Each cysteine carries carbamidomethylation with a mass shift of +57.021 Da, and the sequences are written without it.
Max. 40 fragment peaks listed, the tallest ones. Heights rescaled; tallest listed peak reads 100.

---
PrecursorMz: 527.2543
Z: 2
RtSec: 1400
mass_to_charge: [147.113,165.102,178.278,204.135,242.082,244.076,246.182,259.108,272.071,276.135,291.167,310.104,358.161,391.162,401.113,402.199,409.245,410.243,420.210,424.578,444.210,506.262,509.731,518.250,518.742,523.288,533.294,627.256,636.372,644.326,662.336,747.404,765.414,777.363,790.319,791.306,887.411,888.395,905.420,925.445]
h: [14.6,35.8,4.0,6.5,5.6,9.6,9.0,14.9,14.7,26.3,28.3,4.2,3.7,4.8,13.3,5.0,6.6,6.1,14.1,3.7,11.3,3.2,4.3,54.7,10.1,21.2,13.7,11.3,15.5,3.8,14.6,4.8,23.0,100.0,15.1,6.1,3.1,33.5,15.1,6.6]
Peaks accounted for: 147.113 (y1), 246.182 (y2), 272.071 (b2-NH3), 401.113 (b3-NH3), 409.245 (y3), 506.262 (y4-NH3), 518.250 (prec-H2O++), 518.742 (prec-NH3++), 523.288 (y4), 627.256 (b5-H2O), 636.372 (y5), 747.404 (y6-H2O), 765.414 (y6), 790.319 (b6-H2O), 791.306 (b6-NH3), 925.445 (y7)
Shortlist:
1. QCEINYVK | 99%
Molecular formula: C45H72N12O15S
Calculated monoisotopic mass: 1052.4961 Da
Cleavages seen: 7 of 7
Residues the ladder does not order: none
Likely co-fragmented peptide: FQDELESGK, charge 2, m/z 526.75; its peaks: 204.135 (y2), 276.135 (b2), 291.167 (y3), 391.162 (b3), 420.210 (y4), 533.294 (y5), 662.336 (y6), 777.363 (y7), 905.420 (y8)

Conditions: Organisms in this study: Homo sapiens and Mus musculus. Sample details: genotype: JMJD5 catalytically dead mutant. The proteins were cleaved with trypsin. The instrument was Orbitrap Fusion Lumos, and the fragmentation method was HCD.